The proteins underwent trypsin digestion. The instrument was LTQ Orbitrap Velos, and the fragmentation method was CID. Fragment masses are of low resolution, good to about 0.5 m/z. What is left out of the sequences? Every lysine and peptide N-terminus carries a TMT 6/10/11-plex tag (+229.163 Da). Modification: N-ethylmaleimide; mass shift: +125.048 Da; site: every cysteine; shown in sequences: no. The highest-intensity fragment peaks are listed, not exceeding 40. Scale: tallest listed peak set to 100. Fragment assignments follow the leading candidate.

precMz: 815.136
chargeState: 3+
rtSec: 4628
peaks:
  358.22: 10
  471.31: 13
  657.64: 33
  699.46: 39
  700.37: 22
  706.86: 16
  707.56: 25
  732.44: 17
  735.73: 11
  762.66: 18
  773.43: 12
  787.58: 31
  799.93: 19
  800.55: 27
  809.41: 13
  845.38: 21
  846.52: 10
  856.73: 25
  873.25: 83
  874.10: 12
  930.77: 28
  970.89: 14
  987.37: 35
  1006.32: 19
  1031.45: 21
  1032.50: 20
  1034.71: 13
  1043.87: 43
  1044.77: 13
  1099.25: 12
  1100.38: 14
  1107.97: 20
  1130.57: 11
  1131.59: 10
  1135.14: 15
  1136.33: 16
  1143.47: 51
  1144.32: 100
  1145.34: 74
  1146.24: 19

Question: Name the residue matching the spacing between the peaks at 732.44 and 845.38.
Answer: Observed difference: 112.94. Matching residue: leucine or isoleucine (L/I). Residue mass: 113.08.

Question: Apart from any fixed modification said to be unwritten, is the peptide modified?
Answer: Modifications to report: none.

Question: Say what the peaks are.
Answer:
| m/z | ion |
|---|---|
| 732.44 | y4 |
| 845.38 | y5 +L |
| 1031.45 | y7 +GE |
| 1130.57 | y8 +V |
| 773.43 | y10(2+) +GK |
| 873.25 | y12(2+) +EA |
| 930.77 | y13(2+) +D |
| 987.37 | y14(2+) +L |
| 1043.87 | y15(2+) +I |
| 358.22 | b1 +Q |
| 471.31 | b2 +I |
| 699.46 | b4 +LD |
| 657.64 | b8(2+) |
| 706.86 | b9(2+) +V |
| 856.73 | b12(2+) +GEL |
| 970.89 | b13(2+) +C |
| 1006.32 | b14(2+) +A |
| 735.73 | b10(2+) or y9-H2O(2+) |
| 1034.71 | b15(2+) or y15-H2O(2+) |
| 809.41 | p-H2O(3+) |
| 700.37 | b4 13C |
| 846.52 | y5 13C |

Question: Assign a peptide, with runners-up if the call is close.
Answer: QILDEAGKVGELCAGK
Reliability: very strong, 99%

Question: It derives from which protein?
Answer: Vinculin (Vcl, Q64727), residues 301 to 316.